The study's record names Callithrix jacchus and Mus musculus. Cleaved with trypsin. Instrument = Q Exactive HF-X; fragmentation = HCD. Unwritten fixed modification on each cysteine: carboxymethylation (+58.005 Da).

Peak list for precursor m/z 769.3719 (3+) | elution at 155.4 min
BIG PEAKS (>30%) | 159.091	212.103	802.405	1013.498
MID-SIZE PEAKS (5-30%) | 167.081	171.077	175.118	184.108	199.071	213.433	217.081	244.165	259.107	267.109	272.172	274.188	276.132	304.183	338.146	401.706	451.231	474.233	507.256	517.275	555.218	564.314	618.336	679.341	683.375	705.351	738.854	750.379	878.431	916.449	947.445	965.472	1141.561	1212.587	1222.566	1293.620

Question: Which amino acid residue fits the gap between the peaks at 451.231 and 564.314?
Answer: gap=113.083; residue=leucine or isoleucine (L/I); residue mass=113.084

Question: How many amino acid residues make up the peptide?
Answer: 23 residues in total.

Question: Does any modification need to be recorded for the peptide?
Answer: No reportable modification.

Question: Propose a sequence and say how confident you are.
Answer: EHAIIDAQSEAGAPNPSTSASPR - 98%

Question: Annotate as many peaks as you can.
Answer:
m/z 1013.498: y10
m/z 802.405: y8
m/z 212.103: int. PN
m/z 1141.561: y12
m/z 175.118: y1
m/z 199.071: int. SE-H2O
m/z 878.431: b8
m/z 1293.620: b13
m/z 679.341: b6
m/z 217.081: int. SE
m/z 750.379: b7
m/z 564.314: b5
m/z 451.231: b4
m/z 338.146: b3
m/z 272.172: y2
m/z 517.275: y5
m/z 1222.566: b12
m/z 184.108: int. PN-CO
m/z 267.109: b2
m/z 1212.587: y13
m/z 916.449: y9
m/z 705.351: y7
m/z 401.706: y8++
m/z 507.256: y10++
m/z 947.445: b9-H2O
m/z 474.233: b9-H2O++
m/z 965.472: b9

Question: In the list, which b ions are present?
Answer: b2, b3, b4, b5, b6, b7, b8, b9, b12 and b13.